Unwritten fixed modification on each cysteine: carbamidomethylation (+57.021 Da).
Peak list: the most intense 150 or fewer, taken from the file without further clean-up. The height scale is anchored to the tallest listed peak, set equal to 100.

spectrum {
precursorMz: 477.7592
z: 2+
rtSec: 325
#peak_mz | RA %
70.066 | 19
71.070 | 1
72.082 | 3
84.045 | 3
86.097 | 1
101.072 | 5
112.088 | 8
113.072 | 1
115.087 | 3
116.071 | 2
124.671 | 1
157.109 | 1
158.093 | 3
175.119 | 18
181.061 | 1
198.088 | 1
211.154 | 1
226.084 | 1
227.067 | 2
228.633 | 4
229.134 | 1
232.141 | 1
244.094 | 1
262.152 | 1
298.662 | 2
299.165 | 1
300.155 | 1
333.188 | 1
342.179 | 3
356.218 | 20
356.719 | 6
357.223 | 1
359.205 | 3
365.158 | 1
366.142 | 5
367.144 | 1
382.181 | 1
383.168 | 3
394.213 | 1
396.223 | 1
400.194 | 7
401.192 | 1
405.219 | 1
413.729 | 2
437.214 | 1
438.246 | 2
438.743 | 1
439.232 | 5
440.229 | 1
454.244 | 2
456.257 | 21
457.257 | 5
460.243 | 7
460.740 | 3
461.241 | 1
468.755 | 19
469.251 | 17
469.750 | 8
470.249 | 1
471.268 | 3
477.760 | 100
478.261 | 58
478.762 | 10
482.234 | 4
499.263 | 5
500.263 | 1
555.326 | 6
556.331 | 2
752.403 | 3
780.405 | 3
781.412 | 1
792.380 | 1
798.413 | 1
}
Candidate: QDRVPPSR 99%
Chemical formula: C39H67N15O13; Mass error: -0.5 ppm; Intensity explained: 91%; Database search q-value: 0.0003; Protein match: Fibronectin (Fn1, P11276); Position in protein: 1493-1500; Stretches of unproven order: none
Interpreted peaks:
477.760 p²⁺
478.261 p²⁺+i
456.257 y(4)
356.218 y(6)²⁺
468.755 p-H2O²⁺
70.066 immonium P
175.119 y(1)
469.251 p-NH3²⁺
478.762 p²⁺+2i
112.088 immonium R-NH3
469.750 p-NH3²⁺+i
400.194 b(3)
555.326 y(5)
356.719 y(6)²⁺+i
499.263 b(4)
439.232 y(4)-NH3
457.257 y(4)+i
101.072 a(1)
228.633 y(4)²⁺
482.234 b(4)-NH3
84.045 immonium Q-NH3
780.405 b(7)
158.093 y(1)-NH3
471.268 a(4)
383.168 b(3)-NH3
359.205 y(3)
342.179 y(3)-NH3
752.403 a(7)
72.082 immonium V
298.662 b(5)²⁺
438.246 y(4)-H2O
413.729 y(7)²⁺
556.331 y(5)+i
227.067 b(2)-NH3
244.094 b(2)
157.109 y(1)-H2O
299.165 b(5)²⁺+i
226.084 b(2)-H2O
229.134 y(4)²⁺+i
781.412 b(7)+i
262.152 y(2)
470.249 p-NH3²⁺+2i
382.181 b(3)-H2O
357.223 y(6)²⁺+2i
405.219 y(7)-NH3²⁺
500.263 b(4)+i
71.070 immonium P+i

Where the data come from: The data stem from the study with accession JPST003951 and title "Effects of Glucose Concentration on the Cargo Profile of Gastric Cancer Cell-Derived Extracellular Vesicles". This one is from Mus musculus. Experimental condition: strain: GAN-KP gastric cancer cells; material: extracellular vesicles from conditioned medium. The proteins were cleaved with trypsin. Spectra were acquired on Q Exactive.